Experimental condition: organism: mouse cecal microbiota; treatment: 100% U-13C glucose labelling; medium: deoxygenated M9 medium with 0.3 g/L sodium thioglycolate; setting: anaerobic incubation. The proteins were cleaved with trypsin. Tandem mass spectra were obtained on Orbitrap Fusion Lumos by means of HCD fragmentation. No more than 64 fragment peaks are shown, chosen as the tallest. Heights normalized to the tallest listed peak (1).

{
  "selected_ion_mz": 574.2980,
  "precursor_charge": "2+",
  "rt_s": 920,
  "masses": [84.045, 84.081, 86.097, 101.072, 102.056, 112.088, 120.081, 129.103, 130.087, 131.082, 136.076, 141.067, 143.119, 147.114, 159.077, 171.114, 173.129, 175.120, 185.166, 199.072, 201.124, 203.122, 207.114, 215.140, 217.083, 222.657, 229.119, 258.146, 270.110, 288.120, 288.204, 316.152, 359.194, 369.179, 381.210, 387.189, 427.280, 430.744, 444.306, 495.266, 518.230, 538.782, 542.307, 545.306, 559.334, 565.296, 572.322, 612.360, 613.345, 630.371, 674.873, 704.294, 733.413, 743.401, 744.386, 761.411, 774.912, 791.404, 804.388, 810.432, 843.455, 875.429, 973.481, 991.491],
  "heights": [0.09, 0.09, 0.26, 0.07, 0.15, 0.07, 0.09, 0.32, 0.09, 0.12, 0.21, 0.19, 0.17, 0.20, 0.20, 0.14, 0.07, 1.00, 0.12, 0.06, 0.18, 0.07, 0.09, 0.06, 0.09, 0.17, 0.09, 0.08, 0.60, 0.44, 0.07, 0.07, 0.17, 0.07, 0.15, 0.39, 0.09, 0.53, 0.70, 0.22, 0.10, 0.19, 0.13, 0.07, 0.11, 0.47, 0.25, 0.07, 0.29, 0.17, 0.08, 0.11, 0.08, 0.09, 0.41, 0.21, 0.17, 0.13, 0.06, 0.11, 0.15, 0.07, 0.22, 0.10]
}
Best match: ASEVMADLRR
How sure: 0.99
Other contenders: nothing close
Mods: none
Theoretical neutral mass: 1146.5815 Da
Matched intensity: 73%
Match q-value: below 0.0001
Order not fixed by the main ion series: L8-R9
Labelled peaks: 175.12: y1, 444.31: y3, 559.33: y4, 630.37: y5, 761.41: y6, 381.21: y6^2, 430.74: y7^2, 495.27: y8^2, 538.78: y9^2, 159.08: b2, 288.12: b3, 387.19: b4, 518.23: b5, 704.29: b7, 973.48: b9, 427.28: y3-NH3, 542.31: y4-NH3, 612.36: y5-H2O, 613.35: y5-NH3, 743.40: y6-H2O, 744.39: y6-NH3, 843.46: y7-NH3, 141.07: b2-H2O, 270.11: b3-H2O, 369.18: b4-H2O, 131.08: a2, 359.19: a4, 565.30: parent-H2O^2, 199.07: internal-SE-H2O, 201.12: internal-EV-CO, 217.08: internal-SE, 229.12: internal-EV, 316.15: internal-SEV, 84.05: immonium E-H2O, 86.10: immonium L/I, 102.06: immonium E, 112.09: immonium R-NH3